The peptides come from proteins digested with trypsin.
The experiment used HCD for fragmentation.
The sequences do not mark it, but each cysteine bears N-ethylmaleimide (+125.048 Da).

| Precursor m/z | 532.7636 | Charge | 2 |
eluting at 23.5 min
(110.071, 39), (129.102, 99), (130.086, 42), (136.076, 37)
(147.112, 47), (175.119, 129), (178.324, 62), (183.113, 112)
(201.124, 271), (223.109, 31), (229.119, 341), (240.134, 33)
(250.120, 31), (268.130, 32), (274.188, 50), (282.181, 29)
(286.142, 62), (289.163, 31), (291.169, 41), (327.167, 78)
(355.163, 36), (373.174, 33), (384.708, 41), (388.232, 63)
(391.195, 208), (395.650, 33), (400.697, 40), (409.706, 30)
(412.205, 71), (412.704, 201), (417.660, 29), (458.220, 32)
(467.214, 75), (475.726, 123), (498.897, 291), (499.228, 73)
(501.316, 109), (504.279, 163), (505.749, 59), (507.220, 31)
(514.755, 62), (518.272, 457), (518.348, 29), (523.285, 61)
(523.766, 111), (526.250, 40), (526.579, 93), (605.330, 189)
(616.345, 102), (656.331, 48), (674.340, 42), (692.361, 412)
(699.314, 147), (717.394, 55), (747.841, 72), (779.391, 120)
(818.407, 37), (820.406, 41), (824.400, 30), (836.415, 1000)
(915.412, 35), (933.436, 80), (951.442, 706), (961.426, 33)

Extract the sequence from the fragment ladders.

The precursor's neutral mass is 1063.513 Da, given m/z 532.7636 and charge 2+.

y series, read from the C-terminus, starting from water plus a proton (19.018):
y1 175.119: +156.101 = R
y3 391.195: +216.076 = a gap that could be D + T, or E + S
y4 504.279: +113.084 = L/I
y5 605.330: +101.051 = T
y6 692.361: +87.031 = S
y7 779.391: +87.030 = S
y8 836.415: +57.024 = G
y9 951.442: +115.027 = D
Last y ion to MH+: 113.08 = L/I

The b series goes from the N-terminus, and its starting value is a proton (1.007):
b2 229.119: +228.112 = a gap that could be D + L/I, or E + V, or M + P
b3 286.142: +57.023 = G
b4 373.174: +87.032 = S
b? 674.340: +301.166 = a stretch that the mass alone does not identify
Mass difference, last b ion to MH+ minus H2O: 372.17 = maybe W + W

From these steps alone: LDGSSTL{216.076}R. Leu and Ile weigh the same, so both are written L.

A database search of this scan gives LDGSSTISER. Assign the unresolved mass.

216.076 Da is SE, whose residues add up to 216.075.
Total: 1063.515 Da calculated, 1063.513 Da from the precursor.

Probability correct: 0.99
Labelled peaks: 175.119 y1; 201.124 a2; 229.119 b2; 268.130 b3-18; 286.142 b3; 355.163 b4-18; 373.174 b4; 391.195 y3; 409.706 y8-18^2+; 467.214 y9-18^2+; 504.279 y4; 523.766 precursor-18^2+; 605.330 y5; 656.331 b7-18; 674.340 b7; 692.361 y6; 779.391 y7; 818.407 y8-18; 836.415 y8; 933.436 y9-18; 951.442 y9